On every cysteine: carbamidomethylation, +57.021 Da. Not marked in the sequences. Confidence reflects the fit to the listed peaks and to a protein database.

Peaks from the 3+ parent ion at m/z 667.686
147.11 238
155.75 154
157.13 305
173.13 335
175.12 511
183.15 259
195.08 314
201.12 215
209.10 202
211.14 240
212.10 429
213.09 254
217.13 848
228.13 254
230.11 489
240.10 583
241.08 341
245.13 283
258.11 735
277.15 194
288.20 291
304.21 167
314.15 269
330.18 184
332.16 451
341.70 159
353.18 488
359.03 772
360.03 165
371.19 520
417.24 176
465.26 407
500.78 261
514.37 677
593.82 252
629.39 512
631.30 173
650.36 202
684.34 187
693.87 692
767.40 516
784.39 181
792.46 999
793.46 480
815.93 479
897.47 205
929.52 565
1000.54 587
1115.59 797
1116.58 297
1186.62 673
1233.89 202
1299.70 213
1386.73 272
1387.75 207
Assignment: QELPFSLADAHYDLLIR
Assignment confidence: secure
Elemental formula: C92H141N23O27 | Calculated mass: 2000.0367 Da | Explained intensity: 74% | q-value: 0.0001 | Neutral mass: 2000.036 Da
Annotation: y1 175.12 | y2 288.20 | y4 514.37 | y5 629.39 | y6 792.46 | y7 929.52 | y7(2+) 465.26 | y8 1000.54 | y8(2+) 500.78 | y9 1115.59 | y10 1186.62 | y10(2+) 593.82 | y11 1299.70 | y11(2+) 650.36 | y12 1386.73 | y12(2+) 693.87 | y13(2+) 767.40 | y14(2+) 815.93 | b2 258.11 | b3 371.19 | b2-H2O 240.10 | b2-NH3 241.08 | b3-H2O 353.18 | b6-H2O 684.34 | a2 230.11 | internal SL-CO 173.13 | internal LP-CO 183.15 | internal SL 201.12 | internal AH 209.10 | internal LP 211.14 | internal PF-CO 217.13 | internal PF 245.13 | internal PFS-H2O 314.15 | internal PFS 332.16

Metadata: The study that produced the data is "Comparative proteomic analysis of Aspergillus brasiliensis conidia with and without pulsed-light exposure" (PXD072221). Species of origin: Aspergillus brasiliensis CBS 101740. Recorded for this sample: strain: CBS 101740; material: conidia; treatment: untreated control; dose: 0 J/cm2. The proteins underwent trypsin digestion. These spectra were measured on Q Exactive HF.